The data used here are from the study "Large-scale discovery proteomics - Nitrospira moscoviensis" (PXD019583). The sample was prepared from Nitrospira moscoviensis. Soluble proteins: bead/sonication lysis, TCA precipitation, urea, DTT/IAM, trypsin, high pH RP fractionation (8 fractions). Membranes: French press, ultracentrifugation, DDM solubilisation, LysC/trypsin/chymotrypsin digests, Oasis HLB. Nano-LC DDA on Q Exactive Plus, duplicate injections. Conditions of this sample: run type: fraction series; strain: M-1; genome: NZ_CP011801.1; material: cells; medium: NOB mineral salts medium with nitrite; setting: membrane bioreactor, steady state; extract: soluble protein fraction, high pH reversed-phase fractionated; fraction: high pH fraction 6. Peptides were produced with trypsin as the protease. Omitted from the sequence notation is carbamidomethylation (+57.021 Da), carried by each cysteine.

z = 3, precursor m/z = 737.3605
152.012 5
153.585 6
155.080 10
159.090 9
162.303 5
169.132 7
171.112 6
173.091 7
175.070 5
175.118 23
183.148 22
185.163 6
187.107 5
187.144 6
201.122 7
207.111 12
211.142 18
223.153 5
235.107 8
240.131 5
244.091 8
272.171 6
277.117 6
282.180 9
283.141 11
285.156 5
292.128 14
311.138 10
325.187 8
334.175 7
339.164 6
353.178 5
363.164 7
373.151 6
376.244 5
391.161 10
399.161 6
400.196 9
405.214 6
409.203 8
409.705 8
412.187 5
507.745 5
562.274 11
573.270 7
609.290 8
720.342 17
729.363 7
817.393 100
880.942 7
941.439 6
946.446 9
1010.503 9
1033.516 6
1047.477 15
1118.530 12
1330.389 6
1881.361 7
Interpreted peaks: 155.080 internal PG, 173.091 internal AT, 175.070 b_2, 175.118 y_1, 183.148 internal PI-CO, 187.107 internal SV, 201.122 internal SL, 207.111 internal SF-CO, 211.142 internal PI, 235.107 internal SF, 244.091 b_3-H2O, 282.180 internal PIA, 391.161 b_4-H2O, 400.196 y_8-H2O++, 409.203 y_8++, 409.705 y_8++ isotope, 562.274 y_5, 609.290 b_6, 720.342 y_7, 817.393 y_8, 946.446 y_9, 1047.477 y_10, 1118.530 y_11
Match: SSSFSLSVSPIATEPGTGAMQR - 90%
PTMs: none
Monoisotopic mass: 2209.0685 Da
Error: -4.0 ppm
Explained intensity: 59%
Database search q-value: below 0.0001
From protein: Peptidase U62 (pmbA, A0A0K2GA68)
Protein positions: 184-205
Taxon: Nitrospira moscoviensis
Measured neutral mass: 2209.060 Da
Residues the ladder does not order: S3-L6, S7-I11, G16-T17, G18-Q21